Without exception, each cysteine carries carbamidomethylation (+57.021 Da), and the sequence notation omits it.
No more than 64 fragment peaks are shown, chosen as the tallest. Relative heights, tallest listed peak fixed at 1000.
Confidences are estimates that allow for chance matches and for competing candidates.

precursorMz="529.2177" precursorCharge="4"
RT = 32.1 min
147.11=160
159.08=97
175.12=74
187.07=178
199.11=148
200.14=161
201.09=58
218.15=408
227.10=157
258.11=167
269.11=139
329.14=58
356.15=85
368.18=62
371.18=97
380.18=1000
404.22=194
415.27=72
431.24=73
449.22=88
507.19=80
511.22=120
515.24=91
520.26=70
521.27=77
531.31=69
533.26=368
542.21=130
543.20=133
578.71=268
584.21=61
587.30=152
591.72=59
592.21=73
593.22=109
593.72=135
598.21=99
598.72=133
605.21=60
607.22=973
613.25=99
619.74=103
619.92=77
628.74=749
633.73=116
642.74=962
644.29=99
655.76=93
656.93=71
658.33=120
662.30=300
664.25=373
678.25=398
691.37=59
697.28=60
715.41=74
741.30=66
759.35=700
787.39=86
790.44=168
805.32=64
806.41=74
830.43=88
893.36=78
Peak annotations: 380.18 (y7++), 759.35 (y7), 218.15 (y2), 533.26 (y5), 662.30 (y6), 404.22 (y4), 258.11 (b3), 200.14 (y2-H2O), 147.11 (y1), 542.21 (int(PEEGE)), 644.29 (y6-H2O), 613.25 (int(PEEGEA)), 371.18 (y7-H2O++), 655.76 (y14++), 515.24 (y5-H2O), 356.15 (int(PEE)), 893.36 (y19++), 805.32 (y17-H2O++), 697.28 (y15-H2O++), 329.14 (b4)
Potential peptides:
#1 AGEASAESTGAADGAAPEEGEAK plus a calcium ion in place of two protons (+37.947 Da), site not determined [40%]
#2 none of these [60%]

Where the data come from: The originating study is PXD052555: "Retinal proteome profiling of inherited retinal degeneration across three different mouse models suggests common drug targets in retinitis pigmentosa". The sample is from Mus musculus. Sample conditions: material: retina; genotype: wild type; health: healthy; time: postnatal day 38; setting: dark rearing to postnatal day 28, then cyclic light rearing for 9 days; sex: female. Protease used: trypsin. MS2 spectra: HCD, acquired on Q Exactive.